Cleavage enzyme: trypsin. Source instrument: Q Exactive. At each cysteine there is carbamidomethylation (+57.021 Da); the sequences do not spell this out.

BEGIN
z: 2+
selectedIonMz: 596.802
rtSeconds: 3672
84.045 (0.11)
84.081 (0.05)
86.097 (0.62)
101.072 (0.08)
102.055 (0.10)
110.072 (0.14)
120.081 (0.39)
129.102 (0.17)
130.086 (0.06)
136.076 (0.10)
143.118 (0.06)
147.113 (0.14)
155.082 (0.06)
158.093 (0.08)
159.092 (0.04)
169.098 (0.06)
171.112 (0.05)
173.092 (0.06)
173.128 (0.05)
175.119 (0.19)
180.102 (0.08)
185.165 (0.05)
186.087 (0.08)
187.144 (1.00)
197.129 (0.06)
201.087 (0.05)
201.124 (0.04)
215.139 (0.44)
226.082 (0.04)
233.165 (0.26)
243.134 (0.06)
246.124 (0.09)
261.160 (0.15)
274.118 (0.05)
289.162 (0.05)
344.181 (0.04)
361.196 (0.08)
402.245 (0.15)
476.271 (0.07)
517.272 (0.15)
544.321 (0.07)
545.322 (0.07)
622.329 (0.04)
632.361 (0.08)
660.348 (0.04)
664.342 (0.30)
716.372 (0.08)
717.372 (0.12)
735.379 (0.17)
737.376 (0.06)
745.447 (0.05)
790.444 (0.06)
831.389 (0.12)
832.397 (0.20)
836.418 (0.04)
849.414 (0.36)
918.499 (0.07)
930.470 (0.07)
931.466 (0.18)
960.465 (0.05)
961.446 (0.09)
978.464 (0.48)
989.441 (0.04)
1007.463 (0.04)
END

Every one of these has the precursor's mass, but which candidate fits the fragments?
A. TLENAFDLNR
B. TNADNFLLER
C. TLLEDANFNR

Option A: TLENAFDLNR.

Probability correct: 0.99
Labelled peaks:
Imm-E-H2O 84.05
Imm-L/I 86.10
Imm-E 102.06
Imm-F 120.08
y1-NH3 158.09
y1 175.12
int(NA) 186.09
a2 187.14
b2-H2O 197.13
b2 215.14
int(LE) 243.13
y2 289.16
b3 344.18
y3 402.25
y4 517.27
y5 664.34
y6-H2O 717.37
y6 735.38
y7-NH3 832.40
y7 849.41
y8-NH3 961.45
y8 978.46